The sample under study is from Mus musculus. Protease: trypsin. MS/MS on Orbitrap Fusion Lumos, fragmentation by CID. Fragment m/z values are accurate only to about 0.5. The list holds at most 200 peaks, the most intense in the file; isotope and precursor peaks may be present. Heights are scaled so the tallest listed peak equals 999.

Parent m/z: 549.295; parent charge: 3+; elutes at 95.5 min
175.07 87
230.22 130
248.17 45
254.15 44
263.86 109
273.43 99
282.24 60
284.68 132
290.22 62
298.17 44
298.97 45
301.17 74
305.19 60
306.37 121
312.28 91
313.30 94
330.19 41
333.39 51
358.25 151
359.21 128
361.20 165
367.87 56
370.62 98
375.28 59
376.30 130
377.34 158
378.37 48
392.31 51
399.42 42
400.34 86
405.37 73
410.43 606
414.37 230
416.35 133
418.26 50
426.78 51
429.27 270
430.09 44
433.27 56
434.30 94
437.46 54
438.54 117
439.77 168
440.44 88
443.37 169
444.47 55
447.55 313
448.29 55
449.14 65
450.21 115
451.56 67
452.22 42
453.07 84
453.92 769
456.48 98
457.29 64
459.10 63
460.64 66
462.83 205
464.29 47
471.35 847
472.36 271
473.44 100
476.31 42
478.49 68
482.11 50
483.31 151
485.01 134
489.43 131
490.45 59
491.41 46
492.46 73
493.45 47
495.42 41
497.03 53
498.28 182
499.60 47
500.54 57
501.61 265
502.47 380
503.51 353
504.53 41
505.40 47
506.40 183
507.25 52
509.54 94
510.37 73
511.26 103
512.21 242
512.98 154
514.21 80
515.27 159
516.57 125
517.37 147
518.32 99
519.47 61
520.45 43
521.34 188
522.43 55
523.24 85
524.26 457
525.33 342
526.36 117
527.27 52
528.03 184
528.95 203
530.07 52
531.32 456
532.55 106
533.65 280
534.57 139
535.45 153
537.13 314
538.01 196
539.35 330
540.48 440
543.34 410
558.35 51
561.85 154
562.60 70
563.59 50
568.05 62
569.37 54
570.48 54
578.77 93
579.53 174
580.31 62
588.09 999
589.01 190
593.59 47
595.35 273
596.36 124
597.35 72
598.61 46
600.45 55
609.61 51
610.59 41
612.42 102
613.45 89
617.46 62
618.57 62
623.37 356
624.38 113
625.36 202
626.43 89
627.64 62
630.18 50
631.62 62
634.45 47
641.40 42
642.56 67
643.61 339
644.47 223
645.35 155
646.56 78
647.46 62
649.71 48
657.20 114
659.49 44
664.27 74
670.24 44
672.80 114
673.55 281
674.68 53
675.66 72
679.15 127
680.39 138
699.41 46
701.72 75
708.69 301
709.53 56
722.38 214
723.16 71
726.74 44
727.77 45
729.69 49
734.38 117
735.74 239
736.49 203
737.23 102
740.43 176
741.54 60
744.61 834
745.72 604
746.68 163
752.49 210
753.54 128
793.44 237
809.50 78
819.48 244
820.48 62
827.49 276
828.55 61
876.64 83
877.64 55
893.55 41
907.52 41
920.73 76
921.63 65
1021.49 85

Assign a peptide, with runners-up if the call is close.
[TMT6plex]-GAAPVDSPVVYADR
Conf.: 99%

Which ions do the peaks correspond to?
175.07: y1
290.22: y2
361.20: y3
524.26: y4
623.37: y5
722.38: y6
819.48: y7
410.43: y7^2
453.92: y8^2
1021.49: y9
511.26: y9^2
680.39: y13^2
358.25: b2
429.27: b3
625.36: b5
740.43: b6
827.49: b7
414.37: b7^2
462.83: b8^2
561.85: b10^2
643.61: b11^2
679.15: b12^2
736.49: b13^2
543.34: precursor-H2O^3
430.09: b3+i
624.38: y5+i
626.43: b5+i
741.54: b6+i
820.48: y7+i
828.55: b7+i